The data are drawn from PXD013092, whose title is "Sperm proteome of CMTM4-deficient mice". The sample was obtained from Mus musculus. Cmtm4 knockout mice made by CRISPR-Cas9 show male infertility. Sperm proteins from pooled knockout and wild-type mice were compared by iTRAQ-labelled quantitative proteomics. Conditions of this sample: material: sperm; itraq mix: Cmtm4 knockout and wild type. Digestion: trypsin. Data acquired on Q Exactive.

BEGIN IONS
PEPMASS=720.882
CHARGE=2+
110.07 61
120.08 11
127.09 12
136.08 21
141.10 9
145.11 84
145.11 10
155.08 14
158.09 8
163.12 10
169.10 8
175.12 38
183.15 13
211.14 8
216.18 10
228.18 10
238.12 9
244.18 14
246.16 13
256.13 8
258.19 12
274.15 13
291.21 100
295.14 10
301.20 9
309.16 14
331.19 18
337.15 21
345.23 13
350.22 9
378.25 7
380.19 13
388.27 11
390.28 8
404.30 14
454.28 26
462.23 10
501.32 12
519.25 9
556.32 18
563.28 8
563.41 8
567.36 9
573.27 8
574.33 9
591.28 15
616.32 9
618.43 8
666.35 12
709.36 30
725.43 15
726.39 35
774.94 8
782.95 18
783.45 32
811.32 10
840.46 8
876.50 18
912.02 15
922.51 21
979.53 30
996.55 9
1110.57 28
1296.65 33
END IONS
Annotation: 175.12 is y1+; 246.16 is y2+; 726.39 is y7+; 922.51 is y9+; 979.53 is y10+; 1110.57 is y11+; 331.19 is b1+; 462.23 is b2+; 519.25 is b3+; 158.09 is y1-NH3+; 709.36 is y7-NH3+; 145.11 is tag ion
First choice: (+144.10)-WMGPVPPTANAR
Match probability: 0.99
Mods: an iTRAQ 4-plex tag on the N-terminus | Monoisotopic mass: 1439.7465 Da | Intensity explained: 29% | Bond coverage: 6 of 11 | From protein: Glutathione S-transferase kappa 1 (Gstk1, Q9DCM2) | Location: 214-225 | Residues whose order the peaks leave open: P4-V5, P6-N10